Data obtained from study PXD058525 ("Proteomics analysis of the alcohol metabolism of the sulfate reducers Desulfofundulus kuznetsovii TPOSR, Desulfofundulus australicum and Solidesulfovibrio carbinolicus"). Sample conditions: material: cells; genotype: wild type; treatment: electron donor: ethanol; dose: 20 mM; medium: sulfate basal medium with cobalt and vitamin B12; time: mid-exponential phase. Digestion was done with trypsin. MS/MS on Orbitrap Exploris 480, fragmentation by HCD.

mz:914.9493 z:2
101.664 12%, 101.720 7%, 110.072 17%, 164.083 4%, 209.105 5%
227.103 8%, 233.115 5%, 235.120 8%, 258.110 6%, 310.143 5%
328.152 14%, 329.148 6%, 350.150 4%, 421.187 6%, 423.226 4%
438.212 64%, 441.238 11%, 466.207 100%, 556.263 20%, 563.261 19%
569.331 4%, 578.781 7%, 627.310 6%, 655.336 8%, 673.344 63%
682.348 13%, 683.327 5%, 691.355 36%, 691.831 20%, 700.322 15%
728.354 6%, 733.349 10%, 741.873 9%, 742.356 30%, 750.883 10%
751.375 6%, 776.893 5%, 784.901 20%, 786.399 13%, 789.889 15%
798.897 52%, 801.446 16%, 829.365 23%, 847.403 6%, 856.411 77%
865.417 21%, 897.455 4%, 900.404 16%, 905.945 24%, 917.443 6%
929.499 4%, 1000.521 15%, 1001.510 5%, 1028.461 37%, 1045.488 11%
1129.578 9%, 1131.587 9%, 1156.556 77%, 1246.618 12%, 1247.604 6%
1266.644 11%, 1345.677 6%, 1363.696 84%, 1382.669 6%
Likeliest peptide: AGEAHPHEAQKPETLDV
Confidence in the match: very strong
Alternative assignments: -
Mods: none | Elemental formula: C78H121N23O28 | Calculated mass: 1827.8751 Da | Precursor error: +4.9 ppm | Matched intensity: 84% | Cleavages seen: 14 of 16 | Protein match: Large ribosomal subunit protein uL13 (rplM, A0A4P6HM15) | Neutral mass: 1827.884 Da | Residues the ladder does not order: A1-E3
Peak assignments: y2 = 233.115, y6 = 673.344, y7 = 801.446, y8 = 929.499, y10 = 1129.578, y11 = 1266.644, y12 = 1363.696, y12^2+ = 682.348, y13^2+ = 750.883, y14^2+ = 786.399, b3 = 258.110, b4 = 329.148, b5 = 466.207, b6 = 563.261, b7 = 700.322, b8 = 829.365, b9 = 900.404, b10 = 1028.461, b11 = 1156.556, b11^2+ = 578.781, b12^2+ = 627.310, b13^2+ = 691.831, b14^2+ = 742.356, b15^2+ = 798.897, b16^2+ = 856.411, y6-H2O = 655.336, y12-H2O = 1345.677, y13-H2O^2+ = 741.873, b14-H2O^2+ = 733.349, b15-H2O^2+ = 789.889, b16-H2O^2+ = 847.403, a5 = 438.212, p-H2O^2+ = 905.945, AH internal = 209.105, PE internal = 227.103, HP internal = 235.120, PET-H2O internal = 310.143, PET internal = 328.152, PETL internal = 441.238, PETLD internal = 556.263, PHEAQK internal = 691.355, H immonium = 110.072